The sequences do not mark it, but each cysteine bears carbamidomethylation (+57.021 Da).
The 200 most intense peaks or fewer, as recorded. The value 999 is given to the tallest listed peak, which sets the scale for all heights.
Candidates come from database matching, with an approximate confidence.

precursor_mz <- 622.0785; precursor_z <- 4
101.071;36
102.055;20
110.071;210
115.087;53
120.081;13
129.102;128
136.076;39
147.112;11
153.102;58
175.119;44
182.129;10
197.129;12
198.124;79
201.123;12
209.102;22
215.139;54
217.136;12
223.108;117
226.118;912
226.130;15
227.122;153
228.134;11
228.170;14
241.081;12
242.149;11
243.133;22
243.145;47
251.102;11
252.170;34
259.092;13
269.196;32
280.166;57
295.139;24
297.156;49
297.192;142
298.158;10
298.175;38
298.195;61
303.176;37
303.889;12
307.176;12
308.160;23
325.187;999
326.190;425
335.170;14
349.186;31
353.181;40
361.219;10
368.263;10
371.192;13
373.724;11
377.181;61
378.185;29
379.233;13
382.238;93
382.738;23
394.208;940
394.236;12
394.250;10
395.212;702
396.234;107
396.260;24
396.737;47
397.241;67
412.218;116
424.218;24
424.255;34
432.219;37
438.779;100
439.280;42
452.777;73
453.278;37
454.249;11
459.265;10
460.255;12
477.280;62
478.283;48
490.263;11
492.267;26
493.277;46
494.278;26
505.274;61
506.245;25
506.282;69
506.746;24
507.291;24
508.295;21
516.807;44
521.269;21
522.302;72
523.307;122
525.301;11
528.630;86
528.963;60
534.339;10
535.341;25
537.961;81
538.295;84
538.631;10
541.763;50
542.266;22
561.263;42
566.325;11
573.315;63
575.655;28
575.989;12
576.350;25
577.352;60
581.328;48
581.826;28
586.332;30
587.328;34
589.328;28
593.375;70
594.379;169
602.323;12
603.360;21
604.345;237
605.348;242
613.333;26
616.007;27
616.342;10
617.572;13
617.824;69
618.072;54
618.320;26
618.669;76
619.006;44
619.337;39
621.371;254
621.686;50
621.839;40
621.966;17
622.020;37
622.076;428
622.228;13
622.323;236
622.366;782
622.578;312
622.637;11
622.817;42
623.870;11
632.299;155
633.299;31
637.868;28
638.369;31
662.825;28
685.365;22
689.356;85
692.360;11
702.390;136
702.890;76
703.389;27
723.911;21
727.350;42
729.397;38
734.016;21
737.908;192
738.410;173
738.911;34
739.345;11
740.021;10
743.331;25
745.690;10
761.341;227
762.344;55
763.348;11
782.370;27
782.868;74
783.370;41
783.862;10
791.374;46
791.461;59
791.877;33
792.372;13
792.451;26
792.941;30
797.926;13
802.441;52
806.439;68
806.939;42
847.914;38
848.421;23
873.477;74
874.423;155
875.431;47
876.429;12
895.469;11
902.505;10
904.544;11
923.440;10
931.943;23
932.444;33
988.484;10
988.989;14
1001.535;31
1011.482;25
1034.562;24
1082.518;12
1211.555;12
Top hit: KRLQQHIQELEAHLEAEEGAR 99%
PTMs: none
Elemental formula: C105H173N35O35
Calculated mass: 2484.2833 Da
Matched intensity: 32%
Bond coverage: 14 of 20
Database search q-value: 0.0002
Source protein: Myosin-14 (MYH14, Q7Z406)
Position in protein: 963-983
Species: Homo sapiens
Order not shown by the fragments: K1-H6, G19-A20
Fragment matches: 101.071 imm. Q, 102.055 imm. E, 110.071 imm. H, 175.119 y1, 303.176 y3, 353.181 int(IQE-H2O), 371.192 int(IQE), 396.234 b6++, 396.737 b6++ 13C, 432.219 y4, 452.777 b7++, 453.278 b7++ 13C, 506.245 y9++, 506.746 y9++ 13C, 516.807 b8++, 537.961 b13+++, 538.295 b13+++ 13C, 538.631 b13+++ 13C2, 541.763 y10++, 542.266 y10++ 13C, 561.263 y5, 575.655 b14+++, 575.989 b14+++ 13C, 581.328 b9++, 581.826 b9++ 13C, 617.572 prec-H2O++++, 617.824 prec-NH3++++, 618.072 prec-NH3++++ 13C, 618.320 prec-NH3++++ 13C2, 618.669 b15+++, 619.006 b15+++ 13C, 619.337 b15+++ 13C2, 622.076 prec++++, 622.323 prec++++ 13C, 622.578 prec++++ 13C2, 632.299 y6, 633.299 y6 13C, 637.868 b10++, 638.369 b10++ 13C, 662.825 y12++, 685.365 b17+++, 702.390 b11++, 702.890 b11++ 13C, 703.389 b11++ 13C2, 727.350 y13++, 729.397 b12-NH3++, 737.908 b12++, 738.410 b12++ 13C, 738.911 b12++ 13C2, 743.331 y7-H2O, 761.341 y7, 762.344 y7 13C, 763.348 y7 13C2, 782.370 y14-H2O++, 782.868 y14-NH3++, 783.370 y14-NH3++ 13C, 791.374 y14++, 791.461 b6, 791.877 y14++ 13C, 792.372 y14++ 13C2, 797.926 b13-NH3++, 806.439 b13++, 806.939 b13++ 13C, 847.914 y15++, 848.421 y15++ 13C, 874.423 y8, 875.431 y8 13C, 876.429 y8 13C2, 904.544 b7, 1011.482 y9, 1082.518 y10, 1211.555 y11

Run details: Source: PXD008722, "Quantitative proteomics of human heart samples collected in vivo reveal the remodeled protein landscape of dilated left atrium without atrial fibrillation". This sample is of Homo sapiens origin. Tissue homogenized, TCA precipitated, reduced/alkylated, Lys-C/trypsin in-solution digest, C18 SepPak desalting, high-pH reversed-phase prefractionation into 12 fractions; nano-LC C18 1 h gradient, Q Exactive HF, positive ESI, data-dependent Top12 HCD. Sample details: material: right atrium biopsy; clinical group: mitral valve regurgitation; fraction: 7. Cleaved with trypsin. Tandem mass spectra were obtained by HCD.